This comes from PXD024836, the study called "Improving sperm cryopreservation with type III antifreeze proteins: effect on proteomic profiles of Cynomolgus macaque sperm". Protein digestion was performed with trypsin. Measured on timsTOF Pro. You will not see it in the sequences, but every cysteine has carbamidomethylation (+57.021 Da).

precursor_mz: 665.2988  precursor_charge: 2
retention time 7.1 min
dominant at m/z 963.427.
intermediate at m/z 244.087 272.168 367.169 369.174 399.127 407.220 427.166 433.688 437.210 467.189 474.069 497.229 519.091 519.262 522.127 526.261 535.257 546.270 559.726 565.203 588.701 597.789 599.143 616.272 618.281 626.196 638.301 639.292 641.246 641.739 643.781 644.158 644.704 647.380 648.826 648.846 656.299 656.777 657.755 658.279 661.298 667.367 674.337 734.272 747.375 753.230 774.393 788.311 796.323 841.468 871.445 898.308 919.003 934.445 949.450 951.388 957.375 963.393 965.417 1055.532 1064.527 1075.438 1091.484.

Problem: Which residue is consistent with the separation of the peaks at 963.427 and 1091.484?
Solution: A residue mass of 128.059, that of glutamine (Q), matches the observed gap of 128.057.

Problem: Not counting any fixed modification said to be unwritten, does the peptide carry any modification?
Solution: No modifications to list.

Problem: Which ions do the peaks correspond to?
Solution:
y2 272.168
y7++ 433.688
y8 963.427
y9 1091.484
b3 367.169
b5 535.257
b8 957.375
y5-NH3 618.281
parent-H2O++ 656.299
parent-NH3++ 656.777

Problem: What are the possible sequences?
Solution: THQPACFDTPR (prob. 99%)

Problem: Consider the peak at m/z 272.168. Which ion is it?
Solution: The peak at m/z 272.168 is the ion y2, which here means the last 2 residues (PR), charge 1+.

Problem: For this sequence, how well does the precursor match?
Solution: Theoretical m/z = 665.3039, thus error = -7.6 ppm.

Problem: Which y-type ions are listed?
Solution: y2, y7, y8 and y9.